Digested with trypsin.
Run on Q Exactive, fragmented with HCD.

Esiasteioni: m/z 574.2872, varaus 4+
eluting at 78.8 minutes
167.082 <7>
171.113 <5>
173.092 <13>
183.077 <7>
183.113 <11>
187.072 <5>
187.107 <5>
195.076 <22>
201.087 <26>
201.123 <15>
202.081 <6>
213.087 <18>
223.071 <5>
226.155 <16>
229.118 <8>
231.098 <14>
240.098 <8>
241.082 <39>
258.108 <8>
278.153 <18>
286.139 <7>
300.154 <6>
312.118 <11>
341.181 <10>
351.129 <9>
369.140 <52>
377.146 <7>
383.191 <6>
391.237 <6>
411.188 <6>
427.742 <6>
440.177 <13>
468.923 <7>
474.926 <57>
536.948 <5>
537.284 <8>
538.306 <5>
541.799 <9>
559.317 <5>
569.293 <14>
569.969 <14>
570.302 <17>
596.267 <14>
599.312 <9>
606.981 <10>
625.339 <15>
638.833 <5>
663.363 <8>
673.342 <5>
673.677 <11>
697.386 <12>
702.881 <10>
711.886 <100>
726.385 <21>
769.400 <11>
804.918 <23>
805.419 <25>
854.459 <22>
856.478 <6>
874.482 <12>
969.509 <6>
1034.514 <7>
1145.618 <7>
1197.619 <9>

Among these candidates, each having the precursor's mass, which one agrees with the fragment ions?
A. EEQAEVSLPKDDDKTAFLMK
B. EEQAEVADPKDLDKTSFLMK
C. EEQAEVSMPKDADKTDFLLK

Answer: B

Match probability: 99%
Matched peaks: [(711.886, "y12++"), (474.926, "y12+++"), (369.140, "b3-H2O+"), (241.082, "b2-H2O+"), (201.087, "int AE"), (805.419, "y14++ isotope"), (804.918, "y14++"), (854.459, "y15++"), (726.385, "y6+"), (213.087, "int DP"), (278.153, "y2+"), (570.302, "y15+++ isotope"), (226.155, "int PK"), (201.123, "int EV-CO"), (625.339, "y5+"), (231.098, "a2+"), (569.969, "y15+++"), (569.293, "int PKDLD"), (173.092, "int AE-CO"), (440.177, "b4-H2O+"), (697.386, "int PKDLDK"), (769.400, "y13++"), (702.881, "y12-H2O++"), (341.181, "int DPK"), (599.312, "y10++"), (1197.619, "y10+"), (541.799, "y9++"), (240.098, "int EQ-H2O"), (663.363, "y11++"), (258.108, "int EQ"), (229.118, "int EV"), (537.284, "y14+++ isotope"), (286.139, "int VAD"), (183.077, "int AE-H2O"), (383.191, "int VADP"), (969.509, "y8+"), (391.237, "y3+"), (300.154, "int AEV"), (427.742, "y7++"), (536.948, "y14+++"), (538.306, "y4+"), (187.072, "int AD"), (171.113, "int VA")]